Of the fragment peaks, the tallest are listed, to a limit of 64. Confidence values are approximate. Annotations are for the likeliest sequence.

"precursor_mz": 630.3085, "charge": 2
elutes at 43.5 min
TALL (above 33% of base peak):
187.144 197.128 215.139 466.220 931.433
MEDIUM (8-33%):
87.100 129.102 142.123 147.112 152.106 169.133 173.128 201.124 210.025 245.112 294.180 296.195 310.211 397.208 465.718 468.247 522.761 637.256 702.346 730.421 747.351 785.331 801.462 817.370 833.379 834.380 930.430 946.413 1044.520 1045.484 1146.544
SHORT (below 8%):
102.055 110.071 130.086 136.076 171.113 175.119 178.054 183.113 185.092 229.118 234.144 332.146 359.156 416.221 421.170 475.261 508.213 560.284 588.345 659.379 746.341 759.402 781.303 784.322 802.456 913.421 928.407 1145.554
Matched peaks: {"immonium E": 102.055, "y1-H2O+": 129.102, "y1-NH3+": 130.086, "immonium Y": 136.076, "y1+": 147.112, "a2+": 187.144, "b2-H2O+": 197.128, "b2+": 215.139, "y2+": 234.144, "b3-H2O+": 296.195, "y3+": 397.208, "int. DAYA": 421.170, "y4+": 468.247, "y6+": 702.346, "y7+": 817.370, "y8-H2O+": 928.407, "y8+": 946.413, "y9+": 1045.484}
Rank 1: LTVEDAYAYSK (prob. 90%)
PTMs: none
Precursor error: -4.5 ppm
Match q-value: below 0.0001
Protein: NADH-quinone oxidoreductase (RAM_02695, A0A9R0NR27)
Organism: Amycolatopsis mediterranei
Precursor neutral mass: 1258.602 Da
Looks chimeric with: GTEAVAAAIAQTR [z=2] - y1+ 175.119, b4+ 359.156, y4+ 475.261, y5+ 588.345, y6+ 659.379, y7+ 730.421, y8+ 801.462

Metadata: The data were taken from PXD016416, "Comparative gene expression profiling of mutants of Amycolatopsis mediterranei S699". The sample is from Amycolatopsis mediterranei S699. Cells lysed in SDS/DTT buffer with heat-freeze cycles and bead beating, acetone/TCA precipitation, trypsin digestion (in-solution or in-gel), nanoLC C18 reversed-phase with data-dependent MS/MS on an Orbitrap. Sample conditions: material: cells. The sample was digested using trypsin. Spectra were acquired on Q Exactive.